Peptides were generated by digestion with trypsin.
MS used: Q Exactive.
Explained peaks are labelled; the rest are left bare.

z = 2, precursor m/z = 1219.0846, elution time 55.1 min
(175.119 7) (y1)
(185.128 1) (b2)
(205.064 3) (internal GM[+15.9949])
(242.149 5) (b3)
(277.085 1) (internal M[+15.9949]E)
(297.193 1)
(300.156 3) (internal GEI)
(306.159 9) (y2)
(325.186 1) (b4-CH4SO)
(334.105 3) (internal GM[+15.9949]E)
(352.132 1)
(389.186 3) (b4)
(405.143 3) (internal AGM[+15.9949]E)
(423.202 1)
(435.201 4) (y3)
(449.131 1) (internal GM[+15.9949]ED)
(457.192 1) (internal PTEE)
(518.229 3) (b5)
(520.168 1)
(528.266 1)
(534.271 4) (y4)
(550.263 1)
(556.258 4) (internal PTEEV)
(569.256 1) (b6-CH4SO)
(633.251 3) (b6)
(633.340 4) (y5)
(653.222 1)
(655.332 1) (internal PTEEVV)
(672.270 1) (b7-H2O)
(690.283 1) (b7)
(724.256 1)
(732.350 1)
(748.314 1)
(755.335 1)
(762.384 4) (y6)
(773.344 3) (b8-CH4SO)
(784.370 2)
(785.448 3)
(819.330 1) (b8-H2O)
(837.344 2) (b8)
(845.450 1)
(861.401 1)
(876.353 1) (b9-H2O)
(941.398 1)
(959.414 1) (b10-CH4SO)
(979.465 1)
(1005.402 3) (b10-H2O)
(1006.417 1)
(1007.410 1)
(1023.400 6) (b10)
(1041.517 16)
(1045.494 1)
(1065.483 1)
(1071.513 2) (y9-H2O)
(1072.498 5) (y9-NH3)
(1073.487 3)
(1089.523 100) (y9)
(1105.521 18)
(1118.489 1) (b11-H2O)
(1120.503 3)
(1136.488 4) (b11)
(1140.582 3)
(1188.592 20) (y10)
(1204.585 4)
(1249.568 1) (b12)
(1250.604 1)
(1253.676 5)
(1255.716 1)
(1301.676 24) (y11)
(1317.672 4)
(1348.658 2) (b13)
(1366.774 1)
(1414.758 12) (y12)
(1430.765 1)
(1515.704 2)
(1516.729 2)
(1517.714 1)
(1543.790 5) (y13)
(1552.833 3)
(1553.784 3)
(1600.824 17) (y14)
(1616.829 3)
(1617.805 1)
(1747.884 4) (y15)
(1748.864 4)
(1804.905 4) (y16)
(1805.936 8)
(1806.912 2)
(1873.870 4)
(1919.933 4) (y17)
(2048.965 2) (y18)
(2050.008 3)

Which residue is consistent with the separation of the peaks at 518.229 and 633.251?
The step is 115.022; aspartate (D) has residue mass 115.027 and matches it.

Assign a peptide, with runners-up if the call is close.
#1 LAGM[+15.9949]EDGFGEILVPTEEVVEMR 99%

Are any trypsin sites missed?
No site was missed.

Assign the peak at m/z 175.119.
Ion y1 is the peak at m/z 175.119: the last residue (R), charge 1+.

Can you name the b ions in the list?
b2, b3, b4, b5, b6, b7, b8, b10, b11, b12 and b13.

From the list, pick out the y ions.
y1, y2, y3, y4, y5, y6, y9, y10, y11, y12, y13, y14, y15, y16, y17 and y18.